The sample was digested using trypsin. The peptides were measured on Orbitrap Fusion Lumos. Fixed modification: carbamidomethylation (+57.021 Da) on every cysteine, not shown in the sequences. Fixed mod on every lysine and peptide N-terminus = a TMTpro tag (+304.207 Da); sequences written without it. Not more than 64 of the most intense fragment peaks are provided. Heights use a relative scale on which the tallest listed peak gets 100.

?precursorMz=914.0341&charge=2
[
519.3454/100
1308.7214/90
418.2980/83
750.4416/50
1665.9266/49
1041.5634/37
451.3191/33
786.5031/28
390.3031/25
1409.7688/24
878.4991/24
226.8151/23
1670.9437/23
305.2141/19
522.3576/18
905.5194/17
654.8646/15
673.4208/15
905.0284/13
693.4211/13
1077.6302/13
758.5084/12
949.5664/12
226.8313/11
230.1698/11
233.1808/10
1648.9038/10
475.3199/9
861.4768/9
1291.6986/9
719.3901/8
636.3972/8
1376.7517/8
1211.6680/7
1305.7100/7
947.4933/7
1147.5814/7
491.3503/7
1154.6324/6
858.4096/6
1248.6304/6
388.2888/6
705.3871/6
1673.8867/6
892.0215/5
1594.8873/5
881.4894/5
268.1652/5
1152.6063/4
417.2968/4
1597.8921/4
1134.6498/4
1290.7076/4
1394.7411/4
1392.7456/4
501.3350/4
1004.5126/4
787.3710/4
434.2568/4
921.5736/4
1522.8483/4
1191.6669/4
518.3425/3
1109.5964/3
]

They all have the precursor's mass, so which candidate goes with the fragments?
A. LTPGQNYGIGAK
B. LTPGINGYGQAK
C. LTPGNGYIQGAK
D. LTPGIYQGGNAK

Option D.

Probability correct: 99%
Marked peaks: 519.3454 -> b_2, 1308.7214 -> y_10, 418.2980 -> b_1, 750.4416 -> y_5, 1041.5634 -> y_7, 451.3191 -> y_1, 786.5031 -> b_5, 390.3031 -> a_1, 1409.7688 -> y_11, 878.4991 -> y_6, 305.2141 -> tag ion, 522.3576 -> y_2, 905.5194 -> parent-NH3++, 654.8646 -> y_10++, 673.4208 -> b_4, 905.0284 -> parent-H2O++, 693.4211 -> y_4, 1077.6302 -> b_7, 758.5084 -> a_5, 949.5664 -> b_6, 861.4768 -> y_6-NH3, 1291.6986 -> y_10-NH3, 636.3972 -> y_3, 1376.7517 -> b_11, 1211.6680 -> y_9, 1305.7100 -> b_10, 491.3503 -> a_2, 705.3871 -> y_11++, 268.1652 -> internal PGI, 1134.6498 -> b_8, 1392.7456 -> y_11-NH3, 501.3350 -> b_2-H2O, 921.5736 -> a_6, 1191.6669 -> b_9
Probable co-eluting peptide: EGLDLDTAEEK, charge 2, m/z 914.49; its peaks: 719.3901 -> b_4, 881.4894 -> y_5, 947.4933 -> b_6, 1109.5964 -> y_7, 1248.6304 -> b_9